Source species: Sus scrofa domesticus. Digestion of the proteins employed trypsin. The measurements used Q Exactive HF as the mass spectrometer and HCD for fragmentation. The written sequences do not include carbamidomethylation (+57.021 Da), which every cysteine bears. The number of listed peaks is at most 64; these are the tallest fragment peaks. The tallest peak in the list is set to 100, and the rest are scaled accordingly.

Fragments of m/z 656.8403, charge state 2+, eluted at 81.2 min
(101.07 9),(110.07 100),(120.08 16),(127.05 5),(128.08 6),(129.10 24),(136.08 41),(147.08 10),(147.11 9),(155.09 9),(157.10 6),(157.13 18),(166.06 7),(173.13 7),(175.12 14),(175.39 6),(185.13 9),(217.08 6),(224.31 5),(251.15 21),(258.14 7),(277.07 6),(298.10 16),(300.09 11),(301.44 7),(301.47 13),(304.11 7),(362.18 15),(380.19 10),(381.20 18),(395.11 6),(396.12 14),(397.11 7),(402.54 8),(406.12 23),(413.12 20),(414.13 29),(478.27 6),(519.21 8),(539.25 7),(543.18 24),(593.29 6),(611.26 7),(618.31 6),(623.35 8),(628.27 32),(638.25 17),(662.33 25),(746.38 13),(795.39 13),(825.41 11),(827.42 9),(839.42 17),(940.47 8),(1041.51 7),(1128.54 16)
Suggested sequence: ALSTTSELSTFR
Conf.: 90%
Also possible: none
Calculated mass: 1311.6670 Da | Matched intensity: 14% | Neutral mass: 1311.666 Da | Residues the ladder does not order: A1-L2, S6-E7, L8-F11
Peak assignments:
157.13,a(2)
839.42,y(7)
1128.54,y(10)
120.08,imm. F
175.12,y(1)
185.13,b(2)
940.47,y(8)
623.35,y(5)
1041.51,y(9)